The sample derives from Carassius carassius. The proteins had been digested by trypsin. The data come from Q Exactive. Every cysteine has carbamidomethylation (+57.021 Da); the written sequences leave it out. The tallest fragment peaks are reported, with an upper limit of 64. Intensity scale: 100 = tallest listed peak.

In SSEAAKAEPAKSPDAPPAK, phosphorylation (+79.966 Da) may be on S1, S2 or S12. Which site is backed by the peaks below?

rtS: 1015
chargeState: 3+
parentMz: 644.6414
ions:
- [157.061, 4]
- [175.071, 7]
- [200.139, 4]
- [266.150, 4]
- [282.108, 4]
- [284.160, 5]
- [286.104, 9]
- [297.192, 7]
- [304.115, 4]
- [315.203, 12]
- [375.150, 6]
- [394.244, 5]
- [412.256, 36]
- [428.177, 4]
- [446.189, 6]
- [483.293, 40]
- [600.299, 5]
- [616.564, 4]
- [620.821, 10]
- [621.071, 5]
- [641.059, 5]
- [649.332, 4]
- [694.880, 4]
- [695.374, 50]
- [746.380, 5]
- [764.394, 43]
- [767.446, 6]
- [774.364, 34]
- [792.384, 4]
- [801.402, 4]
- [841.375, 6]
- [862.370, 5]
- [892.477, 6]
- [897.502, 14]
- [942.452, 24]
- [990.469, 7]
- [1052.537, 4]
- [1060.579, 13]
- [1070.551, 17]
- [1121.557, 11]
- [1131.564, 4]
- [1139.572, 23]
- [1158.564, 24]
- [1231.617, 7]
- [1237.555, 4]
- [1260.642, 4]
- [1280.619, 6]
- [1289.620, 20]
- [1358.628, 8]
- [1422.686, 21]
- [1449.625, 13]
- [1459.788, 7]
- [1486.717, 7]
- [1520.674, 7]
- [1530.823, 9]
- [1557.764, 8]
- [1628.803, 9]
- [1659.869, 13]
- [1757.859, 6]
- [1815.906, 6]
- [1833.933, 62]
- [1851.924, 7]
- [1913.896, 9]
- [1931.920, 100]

What is seen for b8+ at 774.364, b10+ at 942.452 and y11+ at 1158.564 fits S12 and does not fit S2. b8+ at 774.364, b10+ at 942.452 and y11+ at 1158.564 will fit S12 but will not fit S1. The modification is assigned to S12: SSEAAKAEPAKS(ph)PDAPPAK.

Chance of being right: 0.99
Peak identities: 157.06: b2-H2O+, 175.07: b2+, 200.14: y2-H2O+, 266.15: int(APP), 286.10: b3-H2O+, 297.19: y3-H2O+, 304.12: b3+, 315.20: y3+, 375.15: b4+, 394.24: y4-H2O+, 412.26: y4+, 428.18: b5-H2O+, 446.19: b5+, 483.29: y5+, 694.88: y14-H3PO4++, 695.37: y7+, 764.39: y8-H3PO4+, 774.36: b8+, 862.37: y8+, 942.45: b10+, 990.47: y9+, 1052.54: b11-H2O+, 1060.58: y11-H3PO4+, 1070.55: b11+, 1139.57: b12-H3PO4+, 1158.56: y11+, 1237.56: b12+, 1358.63: y13+, 1422.69: b15-H3PO4+, 1449.63: b14+, 1459.79: y15-H3PO4+, 1486.72: y14+, 1520.67: b15+, 1530.82: y16-H3PO4+, 1557.76: y15+, 1628.80: y16+, 1659.87: y17-H3PO4+, 1757.86: y17+, 1931.92: parent+